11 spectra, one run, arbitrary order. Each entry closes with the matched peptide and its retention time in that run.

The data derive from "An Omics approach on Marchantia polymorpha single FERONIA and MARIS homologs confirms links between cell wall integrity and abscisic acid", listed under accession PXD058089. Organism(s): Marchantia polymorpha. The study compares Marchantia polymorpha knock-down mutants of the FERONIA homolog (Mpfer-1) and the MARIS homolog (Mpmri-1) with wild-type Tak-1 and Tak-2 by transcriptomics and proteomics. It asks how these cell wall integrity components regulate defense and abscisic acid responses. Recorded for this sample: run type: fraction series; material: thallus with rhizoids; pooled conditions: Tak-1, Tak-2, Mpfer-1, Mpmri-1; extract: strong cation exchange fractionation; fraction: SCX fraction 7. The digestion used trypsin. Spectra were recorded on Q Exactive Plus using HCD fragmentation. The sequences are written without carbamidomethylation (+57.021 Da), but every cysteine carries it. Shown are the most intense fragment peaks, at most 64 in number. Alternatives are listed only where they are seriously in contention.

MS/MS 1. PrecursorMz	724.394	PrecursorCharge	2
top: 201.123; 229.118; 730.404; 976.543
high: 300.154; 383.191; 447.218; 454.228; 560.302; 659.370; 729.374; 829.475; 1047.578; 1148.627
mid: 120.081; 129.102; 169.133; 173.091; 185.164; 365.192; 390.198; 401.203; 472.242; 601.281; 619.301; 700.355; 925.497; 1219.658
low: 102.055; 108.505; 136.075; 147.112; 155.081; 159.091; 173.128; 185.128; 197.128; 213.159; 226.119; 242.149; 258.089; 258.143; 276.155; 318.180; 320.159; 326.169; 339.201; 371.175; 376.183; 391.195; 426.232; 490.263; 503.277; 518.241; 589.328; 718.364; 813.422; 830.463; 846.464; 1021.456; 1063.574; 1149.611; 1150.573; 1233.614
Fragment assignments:
y1	147.112
y2	276.155
y3	390.198
y4	447.218
y5	560.302
y6	659.370
y7	730.404
y8	829.475
y9	976.543
y10	1047.578
y11	1148.627
y12	1219.658
b2	229.118
b3	300.154
b4	401.203
b5	472.242
b6	619.301
y1-H2O	129.102
y2-H2O	258.143
b4-H2O	383.191
b5-H2O	454.228
a2	201.123
AT-H2O internal	155.081
AT internal	173.091
LA internal	185.128
VL-CO internal	185.164
VL internal	213.159
AFV internal	318.180
TAF internal	320.159
ATAF internal	391.195
E immonium	102.055
F immonium	120.081
Proposed peptides:
- DLATAFVAVLGNEK	0.99
Retention time: 96.1 min

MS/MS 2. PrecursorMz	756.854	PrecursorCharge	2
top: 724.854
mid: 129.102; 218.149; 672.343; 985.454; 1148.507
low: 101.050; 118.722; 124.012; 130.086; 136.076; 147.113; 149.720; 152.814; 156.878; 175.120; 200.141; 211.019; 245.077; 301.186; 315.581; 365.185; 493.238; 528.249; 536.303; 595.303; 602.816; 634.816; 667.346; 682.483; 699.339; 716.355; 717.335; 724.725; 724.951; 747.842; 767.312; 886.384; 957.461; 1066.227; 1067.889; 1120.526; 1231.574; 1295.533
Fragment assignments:
y1	147.113
y2	218.149
y3	365.185
y4	528.249
y10++	634.816
y11++	699.339
b2	245.077
b7	886.384
b8	985.454
b8++	493.238
b9	1148.507
y1-H2O	129.102
y1-NH3	130.086
y2-H2O	200.141
y3-CH4SO	301.186
y10-CH4SO++	602.816
a8	957.461
a9	1120.526
prec-CH4SO++	724.854
prec-H2O++	747.842
Y immonium	136.076
Proposed peptides:
- DELREENVYM[+15.9949]AK	0.99
Retention time: 39.2 min

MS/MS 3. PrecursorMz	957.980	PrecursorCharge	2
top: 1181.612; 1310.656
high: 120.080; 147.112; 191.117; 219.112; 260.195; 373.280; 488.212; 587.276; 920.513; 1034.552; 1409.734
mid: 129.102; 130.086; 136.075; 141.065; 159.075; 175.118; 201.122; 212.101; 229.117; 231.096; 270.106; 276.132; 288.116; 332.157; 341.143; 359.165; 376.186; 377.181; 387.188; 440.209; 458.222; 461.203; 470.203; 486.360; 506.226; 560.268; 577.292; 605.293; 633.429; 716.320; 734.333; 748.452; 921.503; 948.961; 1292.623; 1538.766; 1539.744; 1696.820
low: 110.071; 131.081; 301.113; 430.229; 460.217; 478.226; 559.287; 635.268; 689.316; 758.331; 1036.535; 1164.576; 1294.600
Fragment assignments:
y1	147.112
y2	260.195
y3	373.280
y4	486.360
y5	633.429
y6	748.452
y8	920.513
y9	1034.552
y10	1181.612
y11	1310.656
y12	1409.734
y13	1538.766
y15	1696.820
b2	219.112
b3	276.132
b4	377.181
b5	506.226
b6	605.293
b7	734.333
y1-H2O	129.102
y1-NH3	130.086
y10-NH3	1164.576
b4-H2O	359.165
b5-H2O	488.212
b6-H2O	587.276
b7-H2O	716.320
a2	191.117
a5	478.226
a6	577.292
prec-H2O++	948.961
GT-CO internal	131.081
GT-H2O internal	141.065
GT internal	159.075
EV-CO internal	201.122
EV internal	229.117
TE internal	231.096
GTE-H2O internal	270.106
GTE internal	288.116
VEF internal	376.186
GTEV internal	387.188
F immonium	120.080
Proposed peptides:
- FAGTEVEFNGDDFLLLK	0.99
Retention time: 93.1 min

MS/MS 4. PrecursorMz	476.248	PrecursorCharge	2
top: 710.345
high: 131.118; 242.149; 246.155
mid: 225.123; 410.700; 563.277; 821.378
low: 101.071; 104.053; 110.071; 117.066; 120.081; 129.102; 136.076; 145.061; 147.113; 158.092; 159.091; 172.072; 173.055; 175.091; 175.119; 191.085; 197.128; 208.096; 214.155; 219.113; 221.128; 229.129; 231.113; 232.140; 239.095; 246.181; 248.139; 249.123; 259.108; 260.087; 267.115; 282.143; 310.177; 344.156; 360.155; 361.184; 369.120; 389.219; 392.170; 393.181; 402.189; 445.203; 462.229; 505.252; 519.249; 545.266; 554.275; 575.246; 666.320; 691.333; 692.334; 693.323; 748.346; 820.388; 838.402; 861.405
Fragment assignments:
y1	175.119
y2	246.155
y3	361.184
y4	462.229
y5	563.277
y5++	282.143
y6	710.345
y7	838.402
b2	242.149
b3	389.219
y1-NH3	158.092
y2-NH3	229.129
y3-NH3	344.156
y4-NH3	445.203
y5-H2O	545.266
y6-H2O	692.334
y6-NH3	693.323
y7-H2O	820.388
y7-NH3	821.378
y7-H2O++	410.700
b2-NH3	225.123
a2	214.155
FT-CO internal	221.128
FT-H2O internal	231.113
FT internal	249.123
Q immonium	101.071
F immonium	120.081
Proposed peptides:
- LQFTTDAR	0.99
Retention time: 41.6 min

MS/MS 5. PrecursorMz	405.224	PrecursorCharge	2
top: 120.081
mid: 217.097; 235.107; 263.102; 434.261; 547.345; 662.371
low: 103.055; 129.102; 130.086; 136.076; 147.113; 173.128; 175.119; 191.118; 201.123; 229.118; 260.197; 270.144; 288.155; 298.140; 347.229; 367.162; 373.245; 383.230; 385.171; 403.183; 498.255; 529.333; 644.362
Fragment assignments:
y1	147.113
y2	260.197
y3	347.229
y4	434.261
y5	547.345
y6	662.371
b2	263.102
y1-H2O	129.102
y1-NH3	130.086
y5-H2O	529.333
y6-H2O	644.362
a2	235.107
LS-CO internal	173.128
LS internal	201.123
DL internal	229.118
LSS-H2O internal	270.144
LSS internal	288.155
DLSS internal	403.183
F immonium	120.081
Proposed peptides:
- FDLSSIK	0.98
Retention time: 69.2 min

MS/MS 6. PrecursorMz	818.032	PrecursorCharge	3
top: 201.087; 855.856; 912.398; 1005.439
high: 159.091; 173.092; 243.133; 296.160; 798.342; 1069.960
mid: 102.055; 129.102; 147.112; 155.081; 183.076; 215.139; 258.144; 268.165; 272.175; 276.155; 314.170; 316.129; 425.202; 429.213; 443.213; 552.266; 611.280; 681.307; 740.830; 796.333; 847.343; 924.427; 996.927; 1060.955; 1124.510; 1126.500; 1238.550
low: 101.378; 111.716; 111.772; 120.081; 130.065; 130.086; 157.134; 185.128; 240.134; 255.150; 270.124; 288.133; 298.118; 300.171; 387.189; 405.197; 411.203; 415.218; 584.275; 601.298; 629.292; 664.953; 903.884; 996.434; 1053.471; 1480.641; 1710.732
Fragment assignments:
y1	147.112
y2	276.155
y3	405.197
y4	552.266
y5	681.307
y6	796.333
y7	924.427
y8	1053.471
y9	1124.510
y10	1238.550
y12	1480.641
y12++	740.830
y13++	798.342
y14++	855.856
y15++	912.398
y16++	1005.439
y17++	1069.960
y18++	1126.500
b2	201.087
b3	314.170
b4	443.213
b5	629.292
y1-H2O	129.102
y1-NH3	130.086
y2-H2O	258.144
y3-H2O	387.189
y14-NH3++	847.343
y15-NH3++	903.884
y16-H2O++	996.434
y16-NH3++	996.927
y17-H2O++	1060.955
b2-H2O	183.076
b3-H2O	296.160
b4-H2O	425.202
b5-H2O	611.280
a1	102.055
a2	173.092
a4	415.218
a5	601.298
AL-CO internal	157.134
AL internal	185.128
LE-CO internal	215.139
LE internal	243.133
WL-CO internal	272.175
EW-CO internal	288.133
EW-H2O internal	298.118
WL internal	300.171
EW internal	316.129
LEW-H2O internal	411.203
LEW internal	429.213
F immonium	120.081
W immonium	159.091
Proposed peptides:
- EALEWLDDNQNAEKDEFEEK	0.99
Retention time: 77.7 min

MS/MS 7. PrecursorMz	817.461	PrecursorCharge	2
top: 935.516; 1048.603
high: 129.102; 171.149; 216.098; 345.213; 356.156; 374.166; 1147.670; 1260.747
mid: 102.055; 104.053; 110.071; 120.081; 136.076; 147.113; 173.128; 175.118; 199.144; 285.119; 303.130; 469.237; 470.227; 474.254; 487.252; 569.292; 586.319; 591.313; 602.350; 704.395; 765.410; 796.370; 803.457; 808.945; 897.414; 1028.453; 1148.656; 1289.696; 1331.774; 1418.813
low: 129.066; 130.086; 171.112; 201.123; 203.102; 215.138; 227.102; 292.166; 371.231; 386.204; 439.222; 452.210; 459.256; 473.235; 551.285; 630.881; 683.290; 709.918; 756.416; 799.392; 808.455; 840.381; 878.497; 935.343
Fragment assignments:
y1	147.113
y3	345.213
y4	474.254
y5	602.350
y6	765.410
y7	878.497
y8	935.516
y9	1048.603
y10	1147.670
y11	1260.747
y11++	630.881
y13	1418.813
y13++	709.918
b2	216.098
b3	303.130
b4	374.166
b5	487.252
b6	586.319
b8	756.416
b12	1289.696
y1-H2O	129.102
y1-NH3	130.086
y8-H2O++	459.256
b3-H2O	285.119
b4-H2O	356.156
b5-H2O	469.237
b5-NH3	470.227
b6-NH3	569.292
prec-H2O++	808.455
prec-NH3++	808.945
IG internal	171.112
EP internal	227.102
YK internal	292.166
SALV internal	371.231
NSAL internal	386.204
E immonium	102.055
Y immonium	136.076
Proposed peptides:
- TNSALVIGIYKEPTK	0.99
Retention time: 65.7 min

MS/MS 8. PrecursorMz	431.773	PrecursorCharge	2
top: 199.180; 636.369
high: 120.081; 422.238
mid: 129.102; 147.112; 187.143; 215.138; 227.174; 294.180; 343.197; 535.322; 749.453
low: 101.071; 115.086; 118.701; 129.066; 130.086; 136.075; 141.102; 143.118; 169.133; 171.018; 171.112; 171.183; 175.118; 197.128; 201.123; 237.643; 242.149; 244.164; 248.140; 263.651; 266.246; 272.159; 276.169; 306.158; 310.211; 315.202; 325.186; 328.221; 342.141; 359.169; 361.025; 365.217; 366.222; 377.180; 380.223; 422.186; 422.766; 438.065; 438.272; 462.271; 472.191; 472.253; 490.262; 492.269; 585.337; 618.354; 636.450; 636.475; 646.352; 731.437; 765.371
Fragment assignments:
y1	147.112
y2	294.180
y3	365.217
y4	422.238
y5	535.322
y6	636.369
y7	749.453
b2	227.174
b3	328.221
y1-H2O	129.102
y1-NH3	130.086
y2-H2O	276.169
y6-H2O	618.354
y7-H2O	731.437
y7-H2O++	366.222
b3-H2O	310.211
a2	199.180
prec-H2O++	422.766
GA-CO internal	101.071
GA internal	129.066
IG-CO internal	143.118
IG internal	171.112
LT-CO internal	187.143
LT-H2O internal	197.128
LT internal	215.138
IGA internal	242.149
TIG internal	272.159
TIGA internal	343.197
F immonium	120.081
Proposed peptides:
- LLTIGAFK	0.99
Retention time: 74.8 min

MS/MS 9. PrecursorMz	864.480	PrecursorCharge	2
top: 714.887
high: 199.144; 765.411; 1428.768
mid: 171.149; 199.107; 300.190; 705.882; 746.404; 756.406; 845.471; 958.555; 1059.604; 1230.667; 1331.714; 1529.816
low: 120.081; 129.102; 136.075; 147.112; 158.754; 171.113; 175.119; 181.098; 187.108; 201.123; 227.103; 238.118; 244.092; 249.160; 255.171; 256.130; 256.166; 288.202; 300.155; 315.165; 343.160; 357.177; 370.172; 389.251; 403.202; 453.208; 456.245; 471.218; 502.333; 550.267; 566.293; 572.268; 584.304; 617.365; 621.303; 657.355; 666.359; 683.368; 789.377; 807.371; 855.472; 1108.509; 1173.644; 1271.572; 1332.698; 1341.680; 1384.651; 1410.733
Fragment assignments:
y1	175.119
y2	288.202
y3	389.251
y4	502.333
y5	617.365
y6	746.404
y7	845.471
y8	958.555
y9	1059.604
y10	1173.644
y11	1230.667
y12	1331.714
y12++	666.359
y13	1428.768
y13++	714.887
y14	1529.816
y14++	765.411
b2	199.144
b3	300.190
y12-H2O++	657.355
y13-H2O++	705.882
y14-H2O++	756.406
a2	171.149
prec-H2O++	855.472
TP-CO internal	171.113
TP-H2O internal	181.098
TP internal	199.107
VT internal	201.123
PTG-H2O internal	238.118
PTG internal	256.130
TPT internal	300.155
TPTG internal	357.177
PTGN internal	370.172
PTGNT internal	471.218
PTGNTL internal	584.304
Proposed peptides:
- VVTPTGNTLVEDLTLR	0.99
Likely also present: GADVIYSDVWASMGQK/2 at m/z 863.91, with y1 147.112, b3 244.092, b4 343.160, b5 456.245, y5 550.267, y6 621.303, y10 1108.509, y11 1271.572, y12 1384.651
Retention time: 85.7 min

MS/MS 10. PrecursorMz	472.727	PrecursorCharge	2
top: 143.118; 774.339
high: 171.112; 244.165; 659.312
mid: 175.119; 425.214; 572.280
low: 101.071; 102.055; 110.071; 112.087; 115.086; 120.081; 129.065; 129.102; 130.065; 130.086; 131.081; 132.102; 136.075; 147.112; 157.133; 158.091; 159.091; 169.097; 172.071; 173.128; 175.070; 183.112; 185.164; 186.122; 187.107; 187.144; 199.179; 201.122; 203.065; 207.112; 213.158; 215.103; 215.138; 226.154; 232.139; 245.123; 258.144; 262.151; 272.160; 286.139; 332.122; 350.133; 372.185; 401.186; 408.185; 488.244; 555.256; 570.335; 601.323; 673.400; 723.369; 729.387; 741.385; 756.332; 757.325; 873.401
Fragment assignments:
y1	175.119
y2	262.151
y3	425.214
y4	572.280
y5	659.312
y6	774.339
y7	873.401
b2	171.112
b3	286.139
y1-NH3	158.091
y2-NH3	245.123
y3-NH3	408.185
y4-NH3	555.256
y6-H2O	756.332
a2	143.118
a3	258.144
DS-CO internal	175.070
VD-CO internal	187.107
DS internal	203.065
VD internal	215.103
DSF-H2O internal	332.122
DSF internal	350.133
R-NH3 immonium	112.087
F immonium	120.081
Y immonium	136.075
Proposed peptides:
- AVDSFYSR	0.99
Retention time: 40.0 min

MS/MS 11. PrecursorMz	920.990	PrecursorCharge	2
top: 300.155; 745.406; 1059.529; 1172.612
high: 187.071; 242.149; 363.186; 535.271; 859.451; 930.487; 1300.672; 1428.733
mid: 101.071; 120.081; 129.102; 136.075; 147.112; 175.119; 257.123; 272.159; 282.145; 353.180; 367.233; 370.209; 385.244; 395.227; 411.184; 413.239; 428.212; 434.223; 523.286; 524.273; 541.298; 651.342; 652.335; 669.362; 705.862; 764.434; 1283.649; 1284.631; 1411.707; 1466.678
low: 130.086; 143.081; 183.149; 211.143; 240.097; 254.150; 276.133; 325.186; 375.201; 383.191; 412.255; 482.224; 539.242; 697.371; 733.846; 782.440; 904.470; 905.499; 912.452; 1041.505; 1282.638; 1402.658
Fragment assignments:
y1	147.112
y3	363.186
y4	434.223
y5	535.271
y7	745.406
y8	859.451
y9	930.487
y10	1059.529
y11	1172.612
y12	1300.672
y13	1428.733
b2	187.071
b3	300.155
b4	413.239
b5	541.298
b6	669.362
b7	782.440
y1-H2O	129.102
y1-NH3	130.086
y12-NH3	1283.649
y13-NH3	1411.707
y13-H2O++	705.862
b3-H2O	282.145
b4-H2O	395.227
b5-H2O	523.286
b5-NH3	524.273
b6-H2O	651.342
b6-NH3	652.335
b7-H2O	764.434
a3	272.159
a4	385.244
PI-CO internal	183.149
PI internal	211.143
LQ internal	242.149
QQ internal	257.123
NPI internal	325.186
LQQ internal	370.209
GLLQ internal	412.255
LEAN internal	428.212
Q immonium	101.071
Proposed peptides:
- EGLLQQLEANPITASEK	0.99
Retention time: 86.3 min